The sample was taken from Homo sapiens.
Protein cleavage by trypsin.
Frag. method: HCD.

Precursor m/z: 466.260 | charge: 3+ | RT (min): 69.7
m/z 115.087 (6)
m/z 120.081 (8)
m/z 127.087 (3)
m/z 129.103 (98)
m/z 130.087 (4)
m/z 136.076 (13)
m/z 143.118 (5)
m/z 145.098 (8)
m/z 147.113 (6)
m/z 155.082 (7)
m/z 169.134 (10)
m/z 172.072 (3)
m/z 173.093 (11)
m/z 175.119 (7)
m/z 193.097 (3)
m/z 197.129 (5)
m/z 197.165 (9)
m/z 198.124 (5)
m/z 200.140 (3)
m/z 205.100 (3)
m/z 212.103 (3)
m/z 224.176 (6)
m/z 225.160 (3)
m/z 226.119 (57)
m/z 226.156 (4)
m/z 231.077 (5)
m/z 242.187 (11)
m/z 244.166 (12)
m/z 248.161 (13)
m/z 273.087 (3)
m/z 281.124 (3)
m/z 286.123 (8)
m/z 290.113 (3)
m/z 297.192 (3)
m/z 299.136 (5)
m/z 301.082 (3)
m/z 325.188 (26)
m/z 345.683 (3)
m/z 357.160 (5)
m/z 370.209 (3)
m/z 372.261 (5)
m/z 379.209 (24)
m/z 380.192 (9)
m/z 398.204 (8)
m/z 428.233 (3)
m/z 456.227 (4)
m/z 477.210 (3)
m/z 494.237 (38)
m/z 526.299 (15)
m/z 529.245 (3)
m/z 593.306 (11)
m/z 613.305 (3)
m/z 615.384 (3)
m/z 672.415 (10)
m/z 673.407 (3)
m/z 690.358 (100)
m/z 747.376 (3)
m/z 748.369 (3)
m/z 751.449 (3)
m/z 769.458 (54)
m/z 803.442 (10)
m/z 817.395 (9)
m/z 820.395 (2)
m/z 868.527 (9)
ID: ATMPQVPGGSVKPK
Match probability: 99%
PTMs: none
Theoretical neutral mass: 1395.7544 Da
Backbone bonds with an ion: 7 of 13
Organism: Homo sapiens
Observed mass: 1395.758 Da
Order not fixed by the main ion series: A1-T2, M3-Q5, P7-G8, G9-V11
Peak annotations: 147.11 y1, 244.17 y2, 372.26 y3, 615.38 y6, 769.46 y8, 868.53 y9, 173.09 b2, 529.25 b5, 129.10 y1-H2O, 130.09 y1-NH3, 226.16 y2-H2O, 751.45 y8-H2O, 155.08 b2-H2O, 286.12 b3-H2O, 145.10 a2